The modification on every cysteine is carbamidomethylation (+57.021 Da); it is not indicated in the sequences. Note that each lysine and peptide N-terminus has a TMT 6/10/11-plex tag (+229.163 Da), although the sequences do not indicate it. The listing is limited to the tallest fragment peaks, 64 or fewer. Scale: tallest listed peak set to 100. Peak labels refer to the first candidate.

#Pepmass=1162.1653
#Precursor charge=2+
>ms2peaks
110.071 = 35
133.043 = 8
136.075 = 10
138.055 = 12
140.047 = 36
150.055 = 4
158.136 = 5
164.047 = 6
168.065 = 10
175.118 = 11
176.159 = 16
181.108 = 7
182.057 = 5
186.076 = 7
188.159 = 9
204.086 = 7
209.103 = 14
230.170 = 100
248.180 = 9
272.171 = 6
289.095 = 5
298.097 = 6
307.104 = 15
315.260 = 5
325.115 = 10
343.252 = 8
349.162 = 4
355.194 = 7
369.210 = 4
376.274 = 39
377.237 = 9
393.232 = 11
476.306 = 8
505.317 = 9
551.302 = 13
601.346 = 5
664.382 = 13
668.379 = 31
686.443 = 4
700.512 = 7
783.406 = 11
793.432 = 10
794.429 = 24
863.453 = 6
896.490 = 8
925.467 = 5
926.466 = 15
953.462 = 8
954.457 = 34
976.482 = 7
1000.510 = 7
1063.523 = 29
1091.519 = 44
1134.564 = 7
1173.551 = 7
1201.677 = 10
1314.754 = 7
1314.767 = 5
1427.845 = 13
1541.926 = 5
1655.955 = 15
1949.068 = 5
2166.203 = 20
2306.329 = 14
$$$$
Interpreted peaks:
376.274,y1 +K
505.317,y2 +E
668.379,y3 +Y
783.406,y4 +D
896.490,y5 +I
343.252,b1 +I
700.512,b2 +K
1201.677,b6
601.346,b6++
1314.767,b7 +L
1427.845,b8 +I
1655.955,b10 +ID
315.260,a1
136.075,immonium Y
230.170,cleaved tag
Sequences that fit:
  IKENEELIIDYEK | 0.90
Matched intensity: 33% | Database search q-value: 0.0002 | Neutral mass: 2322.316 Da

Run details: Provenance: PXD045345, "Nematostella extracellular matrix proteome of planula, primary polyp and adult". Sample organism: Nematostella vectensis. Sample details: material: decellularized mesoglea (extracellular matrix). The digestion used trypsin. Measurements were performed with Q Exactive as the instrument.